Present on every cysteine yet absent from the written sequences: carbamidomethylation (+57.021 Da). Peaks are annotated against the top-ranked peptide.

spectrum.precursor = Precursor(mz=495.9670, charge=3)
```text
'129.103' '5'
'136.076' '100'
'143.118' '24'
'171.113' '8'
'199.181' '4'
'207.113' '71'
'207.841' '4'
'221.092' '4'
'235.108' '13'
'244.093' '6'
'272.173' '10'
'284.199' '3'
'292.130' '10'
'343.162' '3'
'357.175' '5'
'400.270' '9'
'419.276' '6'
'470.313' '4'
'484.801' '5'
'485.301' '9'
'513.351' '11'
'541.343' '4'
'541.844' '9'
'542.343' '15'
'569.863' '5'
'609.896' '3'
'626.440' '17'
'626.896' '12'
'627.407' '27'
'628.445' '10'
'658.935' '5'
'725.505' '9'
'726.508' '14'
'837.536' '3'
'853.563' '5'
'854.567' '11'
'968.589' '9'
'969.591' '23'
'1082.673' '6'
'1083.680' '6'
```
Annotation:
mz,ion
136.08,Y immonium
207.11,a2+
143.12,int GL-CO
626.44,y5+
235.11,b2+
513.35,y4+
292.13,b3+
272.17,y2+
968.59,y8+
400.27,y3+
725.51,y6+
171.11,int GL
244.09,int DQ
853.56,y7+
484.80,y8++
357.18,int IDQ
221.09,int YG
541.34,y9++
284.20,int GLI
343.16,int DQV
Possible identities:
1) AYGLIDQVLLKRP 99%
Modified residues: none | Error: +5.2 ppm | Neutral mass: 1484.879 Da | Order not shown by the fragments: A1-Y2, R12-P13

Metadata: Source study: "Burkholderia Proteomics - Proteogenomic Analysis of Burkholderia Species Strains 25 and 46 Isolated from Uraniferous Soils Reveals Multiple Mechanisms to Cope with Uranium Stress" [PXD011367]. The sample analysed here came from Burkholderia sp. H5.7(2011). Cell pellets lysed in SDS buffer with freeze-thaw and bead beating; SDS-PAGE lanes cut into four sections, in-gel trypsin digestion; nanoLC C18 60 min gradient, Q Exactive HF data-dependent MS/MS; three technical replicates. Protein cleavage by trypsin.